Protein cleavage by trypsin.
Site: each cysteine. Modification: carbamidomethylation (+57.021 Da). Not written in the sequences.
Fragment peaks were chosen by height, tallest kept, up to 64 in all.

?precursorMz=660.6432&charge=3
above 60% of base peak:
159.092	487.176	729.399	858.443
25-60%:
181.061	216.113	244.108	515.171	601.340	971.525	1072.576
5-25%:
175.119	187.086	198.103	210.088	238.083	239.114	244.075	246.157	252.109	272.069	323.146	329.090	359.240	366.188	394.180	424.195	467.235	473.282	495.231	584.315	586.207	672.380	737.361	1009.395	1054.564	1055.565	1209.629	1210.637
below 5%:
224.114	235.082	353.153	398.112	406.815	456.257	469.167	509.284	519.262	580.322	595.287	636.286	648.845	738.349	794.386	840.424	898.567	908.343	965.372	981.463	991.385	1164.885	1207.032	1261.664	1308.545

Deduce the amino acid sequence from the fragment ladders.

The neutral mass is 1978.908 Da for the 3+ precursor at m/z 660.6432.

Stepping through the y ions from the C-terminus, beginning from water plus a proton (19.018):
y1 175.119: +156.101 = R
y2 246.157: +71.038 = A
y3 359.240: +113.083 = L/I
y4 473.282: +114.042 = N
y5 601.340: +128.058 = Q
y6 672.380: +71.040 = A
y7 729.399: +57.019 = G
y8 858.443: +129.044 = E
y9 971.525: +113.082 = L/I
y10 1072.576: +101.051 = T
y11 1209.629: +137.053 = H
From the final y ion to the whole peptide (MH+): 770.29 = a stretch that the mass alone does not identify

Beginning at a proton (1.007), read the b ions from the N-terminus:
b? 272.069: +271.062 = a stretch that the mass alone does not identify
b? 329.090: +57.021 = G
b? 515.171: +186.081 = W
b? 586.207: +71.036 = A
b? 908.343: +322.136 = a stretch that the mass alone does not identify
b? 1009.395: +101.052 = T
b? 1308.545: +299.150 = a gap that fits L/I + W (order open)

Joining the ladders at b 586.207 and y 1209.629: 185.09 = a gap that fits A + N, or G + Q (order open)

So far the sequence reads (271.062 Da)GWA(185.09 Da)HTLEGAQNLAR, with masses in place of the unread parts. Read L as L or I.

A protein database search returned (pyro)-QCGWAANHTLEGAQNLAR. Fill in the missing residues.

- (pyro)-QC(cam): calculated 271.063, observed 271.062
- AN: calculated 185.080, observed 185.09
Its calculated mass is 1978.907 Da, and the precursor gives 1978.908.

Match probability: 0.99
Ion assignments: 159.092 = imm(W), 175.119 = y1, 216.113 = internal GW-CO, 224.114 = internal NH-CO, 239.114 = internal HT, 244.075 = a2, 244.108 = internal GW, 246.157 = y2, 252.109 = internal NH, 272.069 = b2, 323.146 = internal ANH, 329.090 = b3, 359.240 = y3, 424.195 = internal ANHT, 456.257 = y4-NH3, 473.282 = y4, 487.176 = a4, 515.171 = b4, 584.315 = y5-NH3, 586.207 = b5, 601.340 = y5, 672.380 = y6, 729.399 = y7, 840.424 = y8-H2O, 858.443 = y8, 908.343 = b8, 971.525 = y9, 991.385 = b9-H2O, 1009.395 = b9, 1054.564 = y10-H2O, 1055.565 = y10-H2O 13C, 1072.576 = y10, 1209.629 = y11, 1308.545 = b12